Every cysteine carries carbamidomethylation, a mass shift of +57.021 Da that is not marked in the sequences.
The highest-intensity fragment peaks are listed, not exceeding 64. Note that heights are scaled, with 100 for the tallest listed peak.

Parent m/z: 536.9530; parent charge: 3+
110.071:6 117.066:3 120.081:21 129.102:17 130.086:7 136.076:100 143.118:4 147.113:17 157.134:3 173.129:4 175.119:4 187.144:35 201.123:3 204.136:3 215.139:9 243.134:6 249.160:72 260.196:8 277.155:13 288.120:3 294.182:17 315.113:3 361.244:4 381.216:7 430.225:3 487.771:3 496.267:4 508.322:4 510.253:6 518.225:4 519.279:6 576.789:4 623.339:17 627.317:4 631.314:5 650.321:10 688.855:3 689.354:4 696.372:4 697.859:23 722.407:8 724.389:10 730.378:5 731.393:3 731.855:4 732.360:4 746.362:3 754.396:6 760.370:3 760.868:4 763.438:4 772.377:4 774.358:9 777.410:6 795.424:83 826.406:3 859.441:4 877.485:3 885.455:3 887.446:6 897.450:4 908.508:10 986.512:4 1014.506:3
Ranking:
1. TLQRDCLVLESFK (prob. 0.99)
Molecular formula: C70H117N19O22S
Precursor mass error: +1.9 ppm
Neutral mass: 1607.837 Da
Peak labels: [(120.081, "imm(F)"), (129.102, "y1-H2O"), (130.086, "y1-NH3"), (147.113, "y1"), (187.144, "a2"), (215.139, "b2"), (277.155, "y2-NH3"), (294.182, "y2"), (381.216, "y3"), (510.253, "y4"), (623.339, "y5"), (688.855, "y11-H2O++"), (689.354, "y11-NH3++"), (697.859, "y11++"), (722.407, "y6"), (746.362, "a6"), (754.396, "y12++"), (774.358, "b6"), (859.441, "a7"), (887.446, "b7"), (986.512, "b8")]
Probably mixed in: YIATDFTLK, 2+, precursor 536.29. Ions: y2 260.196, y3 361.244, y6 724.389, y7 795.424, y8 908.508

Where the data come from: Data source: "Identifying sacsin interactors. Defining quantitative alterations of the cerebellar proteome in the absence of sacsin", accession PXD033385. Species in the dataset: Homo sapiens and Mus musculus. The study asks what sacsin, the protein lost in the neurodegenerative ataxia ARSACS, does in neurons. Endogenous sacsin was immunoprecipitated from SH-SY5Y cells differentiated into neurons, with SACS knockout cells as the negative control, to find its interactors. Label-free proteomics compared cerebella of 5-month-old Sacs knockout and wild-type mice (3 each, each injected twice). Sample conditions: strain: C57BL/6; material: cerebellum; genotype: wild type; extract: whole tissue lysate (8 M urea); method: Orbitrap Exploris 480. Enzymatic digestion was performed using trypsin. Peptide fragmentation: HCD.